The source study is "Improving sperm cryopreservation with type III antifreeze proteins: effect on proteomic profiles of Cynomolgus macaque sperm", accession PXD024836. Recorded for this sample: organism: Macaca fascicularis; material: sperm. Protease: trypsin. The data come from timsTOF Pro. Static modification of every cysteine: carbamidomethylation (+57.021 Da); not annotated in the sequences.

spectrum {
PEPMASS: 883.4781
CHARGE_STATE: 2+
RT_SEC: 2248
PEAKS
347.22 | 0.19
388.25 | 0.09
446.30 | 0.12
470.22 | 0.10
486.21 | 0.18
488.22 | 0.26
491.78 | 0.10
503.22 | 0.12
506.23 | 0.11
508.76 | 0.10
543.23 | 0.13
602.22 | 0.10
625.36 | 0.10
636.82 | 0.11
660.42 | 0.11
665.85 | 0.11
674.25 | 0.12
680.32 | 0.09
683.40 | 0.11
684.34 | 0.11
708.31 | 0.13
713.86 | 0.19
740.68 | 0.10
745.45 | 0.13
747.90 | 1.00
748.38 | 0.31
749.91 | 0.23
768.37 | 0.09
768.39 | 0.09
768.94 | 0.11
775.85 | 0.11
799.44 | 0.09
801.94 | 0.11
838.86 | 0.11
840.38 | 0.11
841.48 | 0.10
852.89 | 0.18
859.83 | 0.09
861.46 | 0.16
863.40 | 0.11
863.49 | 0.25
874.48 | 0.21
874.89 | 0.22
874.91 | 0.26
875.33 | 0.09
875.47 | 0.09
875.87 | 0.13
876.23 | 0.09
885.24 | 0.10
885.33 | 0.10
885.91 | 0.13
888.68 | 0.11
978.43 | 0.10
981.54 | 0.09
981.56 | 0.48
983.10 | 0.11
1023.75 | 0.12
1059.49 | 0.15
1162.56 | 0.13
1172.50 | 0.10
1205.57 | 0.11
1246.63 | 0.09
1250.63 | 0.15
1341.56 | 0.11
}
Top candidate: GLTPSLSEPHSTLVTVK [0.80]
Neutral mass: 1764.942 Da
Ions assigned: y3 at 347.22, y4 at 446.30, y6 at 660.42, y14²⁺ at 747.90, prec-H2O²⁺ at 874.48, y9 at 981.56